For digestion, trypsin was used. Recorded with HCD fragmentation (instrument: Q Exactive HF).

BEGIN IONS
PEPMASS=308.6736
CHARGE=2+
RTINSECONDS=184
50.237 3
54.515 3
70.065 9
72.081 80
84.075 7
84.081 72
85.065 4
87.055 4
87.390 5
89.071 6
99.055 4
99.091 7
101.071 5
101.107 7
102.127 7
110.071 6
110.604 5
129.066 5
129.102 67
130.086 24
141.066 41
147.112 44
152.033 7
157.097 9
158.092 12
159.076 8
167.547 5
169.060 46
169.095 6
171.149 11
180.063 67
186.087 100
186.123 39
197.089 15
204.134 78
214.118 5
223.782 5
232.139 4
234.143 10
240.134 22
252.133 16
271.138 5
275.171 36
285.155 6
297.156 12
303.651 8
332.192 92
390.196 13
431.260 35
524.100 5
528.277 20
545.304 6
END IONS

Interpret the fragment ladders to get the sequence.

Taking the precursor at m/z 308.6736 with its charge of 2+, we get a neutral mass of 615.333 Da.

y series, read from the C-terminus, starting from water plus a proton (19.018):
y1 147.112: +128.094 = K
y2 204.134: +57.022 = G
y3 275.171: +71.037 = A
y4 332.192: +57.021 = G
y5 431.260: +99.068 = V
y6 545.304: +114.044 = N
From the final y ion to the full peptide (MH+): 71.04 = A

b ladder as read from the N-terminus, with a proton (1.007) as the base:
b2 186.087: +185.080 = a mass that would fit A + N, or G + Q
b3 285.155: +99.068 = V

The peptide matched here is ANVGAGK; its mass is calculated as 615.334 Da.

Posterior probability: 99%
Fragment ions: {"b2": 186.09, "y4": 332.19, "immonium V": 72.08, "y2": 204.13, "immonium K-NH3": 84.08, "y1-H2O": 129.10, "b2-NH3": 169.06, "y1": 147.11, "y2-H2O": 186.12, "y3": 275.17, "y5": 431.26, "y1-NH3": 130.09, "y6-NH3": 528.28, "a2": 158.09, "internal VG": 157.10, "immonium K": 101.11, "y6": 545.30, "b3": 285.16, "internal GA": 129.07, "internal NV": 214.12, "internal GA-CO": 101.07, "internal NVG": 271.14, "immonium N": 87.06}